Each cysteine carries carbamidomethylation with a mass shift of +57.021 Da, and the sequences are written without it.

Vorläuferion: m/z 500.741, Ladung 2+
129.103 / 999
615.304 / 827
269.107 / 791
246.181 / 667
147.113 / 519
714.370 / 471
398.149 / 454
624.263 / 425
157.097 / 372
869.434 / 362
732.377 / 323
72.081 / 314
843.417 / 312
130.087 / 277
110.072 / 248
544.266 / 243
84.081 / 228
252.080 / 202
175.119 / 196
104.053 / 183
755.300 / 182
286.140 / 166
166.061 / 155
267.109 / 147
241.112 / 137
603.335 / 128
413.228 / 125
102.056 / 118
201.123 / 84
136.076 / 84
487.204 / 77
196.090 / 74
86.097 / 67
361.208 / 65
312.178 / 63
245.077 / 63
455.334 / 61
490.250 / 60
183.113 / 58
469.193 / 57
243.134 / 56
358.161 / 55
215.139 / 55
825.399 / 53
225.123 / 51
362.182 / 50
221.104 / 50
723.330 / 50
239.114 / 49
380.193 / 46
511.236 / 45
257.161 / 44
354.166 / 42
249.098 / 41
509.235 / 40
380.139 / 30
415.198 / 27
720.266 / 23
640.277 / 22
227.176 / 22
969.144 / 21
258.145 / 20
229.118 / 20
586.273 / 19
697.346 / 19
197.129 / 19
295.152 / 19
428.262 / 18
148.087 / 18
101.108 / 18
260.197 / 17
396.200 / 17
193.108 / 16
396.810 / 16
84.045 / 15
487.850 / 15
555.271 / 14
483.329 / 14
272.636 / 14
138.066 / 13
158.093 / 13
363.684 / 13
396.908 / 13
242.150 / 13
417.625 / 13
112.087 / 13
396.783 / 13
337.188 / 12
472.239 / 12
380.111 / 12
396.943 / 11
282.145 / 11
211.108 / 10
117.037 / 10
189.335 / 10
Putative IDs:
- MHELEDVK (99%)
Formula: C42H69N11O15S | Intensity explained: 63% | Bonds covered: 7 of 7 | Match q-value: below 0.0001 | Source protein: Butyryl-CoA:acetate CoA-transferase (cat, A0A0B7GYD7) | Position in protein: 47-54 | Precursor neutral mass: 999.467 Da
Fragment ions: 147.113 y1, 246.181 y2, 361.208 y3, 490.250 y4, 603.335 y5, 732.377 y6, 869.434 y7, 269.107 b2, 398.149 b3, 511.236 b4, 640.277 b5, 755.300 b6, 129.103 y1-H2O, 130.087 y1-NH3, 472.239 y4-H2O, 714.370 y6-H2O, 380.139 b3-H2O, 241.112 a2, 215.139 EL-CO internal, 225.123 EL-H2O internal, 239.114 HE-CO internal, 243.134 EL internal, 245.077 ED internal, 249.098 HE-H2O internal, 267.109 HE internal, 358.161 LED internal, 362.182 HEL-H2O internal, 380.193 HEL internal, 487.204 ELED internal, 509.235 HELE internal, 72.081 immonium V, 84.045 immonium E-H2O, 84.081 immonium K-NH3, 86.097 immonium L/I, 101.108 immonium K, 102.056 immonium E, 104.053 immonium M, 110.072 immonium H
Further peaks fit a co-eluting peptide: GVEVAMTHR/2 at m/z 500.26, with 157.097 b2, 175.119 y1, 286.140 b3, 312.178 y2, 413.228 y3, 544.266 y4, 615.304 y5, 843.417 y7

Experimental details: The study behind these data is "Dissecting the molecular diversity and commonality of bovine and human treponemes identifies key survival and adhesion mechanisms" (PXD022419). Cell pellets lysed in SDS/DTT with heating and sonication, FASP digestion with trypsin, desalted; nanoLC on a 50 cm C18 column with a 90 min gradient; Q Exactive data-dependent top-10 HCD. Sample details: organism: Treponema phagedenis; material: cell pellet. Digest: trypsin. The experiment used Q Exactive as its mass spectrometer.